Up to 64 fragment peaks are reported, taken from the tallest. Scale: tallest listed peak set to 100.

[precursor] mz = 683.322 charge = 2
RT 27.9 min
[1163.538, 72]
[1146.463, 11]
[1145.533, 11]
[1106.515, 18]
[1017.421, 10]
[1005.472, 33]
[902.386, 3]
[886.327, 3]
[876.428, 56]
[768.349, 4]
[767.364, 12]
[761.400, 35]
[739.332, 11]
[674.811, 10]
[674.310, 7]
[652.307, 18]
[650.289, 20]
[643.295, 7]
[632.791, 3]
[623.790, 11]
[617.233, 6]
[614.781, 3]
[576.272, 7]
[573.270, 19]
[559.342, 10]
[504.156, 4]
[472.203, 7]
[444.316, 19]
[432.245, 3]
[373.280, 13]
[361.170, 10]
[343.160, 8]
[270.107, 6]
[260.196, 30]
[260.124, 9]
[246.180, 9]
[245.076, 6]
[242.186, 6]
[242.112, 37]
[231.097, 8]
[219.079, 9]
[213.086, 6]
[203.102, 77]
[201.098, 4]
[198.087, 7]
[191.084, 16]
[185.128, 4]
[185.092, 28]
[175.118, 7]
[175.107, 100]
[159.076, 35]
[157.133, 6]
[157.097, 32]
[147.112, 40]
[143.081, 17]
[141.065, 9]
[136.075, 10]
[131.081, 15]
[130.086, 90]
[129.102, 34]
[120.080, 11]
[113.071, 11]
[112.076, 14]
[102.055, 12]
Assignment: TTGTEDSDDALLK - 0.99
Modifications: none
Molecular formula: C55H92N14O26
Calculated monoisotopic mass: 1364.6307 Da
Share of listed intensity explained: 77%
Cleavages seen: 11 of 12
Neutral mass: 1364.629 Da
Residues whose order the peaks leave open: S7-D8
Annotated peaks: 102.055: Imm-E; 129.102: y1-H2O+; 130.086: y1-NH3+; 131.081: TG-CO internal; 141.065: TG-H2O internal; 147.112: y1+; 157.133: AL-CO internal; 159.076: TG internal; 175.107: a2+; 185.092: b2-H2O+; 185.128: AL internal; 203.102: b2+; 213.086: TE-H2O internal; 231.097: TE internal; 242.112: b3-H2O+; 242.186: y2-H2O+; 245.076: ED internal; 260.124: b3+; 260.196: y2+; 343.160: b4-H2O+; 361.170: b4+; 373.280: y3+; 444.316: y4+; 472.203: b5-H2O+; 559.342: y5+; 573.270: y11-H2O++; 623.790: y12-H2O++; 632.791: y12++; 674.310: precursor-H2O++; 674.811: precursor-NH3++; 761.400: y7+; 876.428: y8+; 1005.472: y9+; 1106.515: y10+; 1145.533: y11-H2O+; 1163.538: y11+

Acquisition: The sample was taken from Homo sapiens. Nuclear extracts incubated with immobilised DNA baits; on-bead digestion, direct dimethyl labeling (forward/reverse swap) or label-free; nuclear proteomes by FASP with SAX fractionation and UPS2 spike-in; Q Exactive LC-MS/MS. Experimental condition: strain: K562; treatment: none (nuclear proteome); extract: nuclear extract, FASP digest; method: label-free, SAX fractionation; fraction: SAX pH 3. These are HCD spectra.